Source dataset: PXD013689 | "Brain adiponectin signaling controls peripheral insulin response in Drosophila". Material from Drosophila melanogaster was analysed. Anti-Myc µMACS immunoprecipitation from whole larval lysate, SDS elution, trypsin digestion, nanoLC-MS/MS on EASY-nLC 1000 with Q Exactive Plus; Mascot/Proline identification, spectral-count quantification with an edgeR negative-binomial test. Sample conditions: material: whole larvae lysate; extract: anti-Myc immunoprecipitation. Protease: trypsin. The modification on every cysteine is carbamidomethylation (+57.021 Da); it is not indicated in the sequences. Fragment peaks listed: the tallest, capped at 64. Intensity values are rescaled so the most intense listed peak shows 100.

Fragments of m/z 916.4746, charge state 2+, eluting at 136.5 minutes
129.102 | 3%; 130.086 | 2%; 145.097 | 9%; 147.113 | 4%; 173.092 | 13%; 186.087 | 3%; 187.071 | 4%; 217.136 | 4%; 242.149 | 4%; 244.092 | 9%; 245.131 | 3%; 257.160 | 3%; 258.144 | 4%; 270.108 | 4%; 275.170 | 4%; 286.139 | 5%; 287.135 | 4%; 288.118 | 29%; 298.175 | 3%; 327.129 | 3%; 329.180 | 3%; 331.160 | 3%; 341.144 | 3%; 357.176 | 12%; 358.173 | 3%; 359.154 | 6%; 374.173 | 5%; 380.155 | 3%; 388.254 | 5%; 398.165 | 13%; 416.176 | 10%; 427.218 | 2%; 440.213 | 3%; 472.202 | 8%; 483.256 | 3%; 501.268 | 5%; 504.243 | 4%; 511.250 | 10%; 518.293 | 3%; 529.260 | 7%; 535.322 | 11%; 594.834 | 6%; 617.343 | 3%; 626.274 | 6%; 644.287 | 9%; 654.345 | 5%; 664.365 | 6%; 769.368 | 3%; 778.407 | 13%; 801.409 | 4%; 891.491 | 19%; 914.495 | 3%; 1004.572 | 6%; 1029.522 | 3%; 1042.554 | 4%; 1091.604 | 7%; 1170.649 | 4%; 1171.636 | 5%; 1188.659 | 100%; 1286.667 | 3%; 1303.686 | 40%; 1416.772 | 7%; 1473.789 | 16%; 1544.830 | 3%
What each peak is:
mz,ion
129.102,y1-H2O
130.086,y1-NH3
145.097,a2
147.113,y1
173.092,b2
187.071,AN[Deamidated] internal
242.149,LQ internal
244.092,NE internal
257.160,y2-H2O
258.144,y2-NH3
270.108,b3-H2O
275.170,y2
286.139,GLD internal
288.118,b3
298.175,PSI internal
331.160,a4
341.144,b4-H2O
357.176,LNE internal
359.154,b4
388.254,y3
398.165,b5-H2O
416.176,b5
501.268,a6
504.243,LNEF internal
511.250,b6-H2O
518.293,y4-NH3
529.260,b6
535.322,y4
594.834,y10²⁺
626.274,b7-H2O
644.287,b7
654.345,PSILNE internal
664.365,y5
778.407,y6
891.491,y7
1004.572,y8
1091.604,y9
1170.649,y10-H2O
1171.636,y10-NH3
1188.659,y10
1286.667,y11-NH3
1303.686,y11
1416.772,y12
1473.789,y13
1544.830,y14
What it could be:
1) TAN[Deamidated]AGLDPSILNEFLQK: 99%
Mods: deamidation on N3
Monoisotopic mass: 1830.9363 Da
Precursor error: -0.9 ppm
Share of listed intensity explained: 87%
Cleavages seen: 15 of 16
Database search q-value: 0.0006
From protein: Protein smoothened (smo, P91682)
Order taken from the database: T1-A2